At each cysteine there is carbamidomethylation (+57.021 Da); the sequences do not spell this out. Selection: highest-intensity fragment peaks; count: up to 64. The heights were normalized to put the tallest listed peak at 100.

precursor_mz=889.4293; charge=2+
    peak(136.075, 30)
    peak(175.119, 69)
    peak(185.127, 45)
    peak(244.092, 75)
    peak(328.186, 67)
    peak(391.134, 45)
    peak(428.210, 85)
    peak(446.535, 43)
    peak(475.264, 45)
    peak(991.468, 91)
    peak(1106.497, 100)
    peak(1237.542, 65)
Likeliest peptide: LANELMDAANETGSSVR
Chance of being right: 90%
Calculated mass: 1776.8312 Da
Mass error: +7.2 ppm
Intensity explained: 70%
Backbone bonds with an ion: 6 of 16
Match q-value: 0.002
Measured neutral mass: 1776.844 Da
Stretches of unproven order: L1-A2, N3-E4, A8-V16
Ions assigned: 1106.50 y11, 991.47 y10, 428.21 b4, 244.09 int(NE), 175.12 y1, 1237.54 y12, 185.13 b2

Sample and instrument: Taxon: Synechococcus elongatus PCC 7942 = FACHB-805. Recorded for this sample: strain: PCC 7942; material: cells; genotype: sucrose export strain (CscB-SPS); extract: streptavidin-enriched biotinylated proteins; comparison: NblS-APEX2 bait versus parent strain without fusion. Peptides were produced with trypsin as the protease. The mass spectrometer used for acquisition was Q Exactive. Processing: isotope clusters collapsed and converted to charge 1; other peaks left as measured.